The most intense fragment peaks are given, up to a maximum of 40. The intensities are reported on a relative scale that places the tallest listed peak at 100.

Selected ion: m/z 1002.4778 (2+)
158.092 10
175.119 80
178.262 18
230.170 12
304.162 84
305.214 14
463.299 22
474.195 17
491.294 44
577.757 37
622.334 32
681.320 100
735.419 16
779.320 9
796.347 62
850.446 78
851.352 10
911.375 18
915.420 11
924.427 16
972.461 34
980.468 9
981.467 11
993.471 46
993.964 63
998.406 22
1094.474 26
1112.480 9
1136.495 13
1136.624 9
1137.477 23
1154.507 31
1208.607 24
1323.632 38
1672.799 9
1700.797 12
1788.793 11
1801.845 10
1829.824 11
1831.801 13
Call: [TMTpro]-WMIDSRDDFTEER, probability 99%
Mods: a TMTpro tag on the N-terminus
Molecular formula: C80[13C]7H131N21[15N]2O29S
Calculated monoisotopic mass: 2002.9379 Da
Protein: Succinate dehydrogenase [ubiquinone] iron-sulfur subunit, mitochondrial (Sdhb, Q9CQA3)
Protein's organism: Mus musculus
Assignments: {"y1-17": 158.09, "y1": 175.12, "y2": 304.16, "whole tag": 305.21, "a1": 463.30, "internal-DSRD": 474.20, "b1": 491.29, "y9^2": 577.76, "b2": 622.33, "y5": 681.32, "b3": 735.42, "y6-17": 779.32, "y6": 796.35, "b4": 850.45, "y7": 911.38, "b12^2": 915.42, "precursor-18^2": 993.47, "precursor-17^2": 993.96, "y9-18": 1136.50, "y9-17": 1137.48, "y9": 1154.51, "b7": 1208.61, "b8": 1323.63, "a11": 1672.80, "b11": 1700.80, "a12": 1801.85, "b12": 1829.82}

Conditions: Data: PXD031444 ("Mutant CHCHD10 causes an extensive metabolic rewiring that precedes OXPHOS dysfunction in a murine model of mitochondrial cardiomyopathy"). Sampled organism(s): Mus musculus. Sample details: material: heart. Protease used: trypsin. Instrument and fragmentation method: Orbitrap Fusion Lumos, HCD.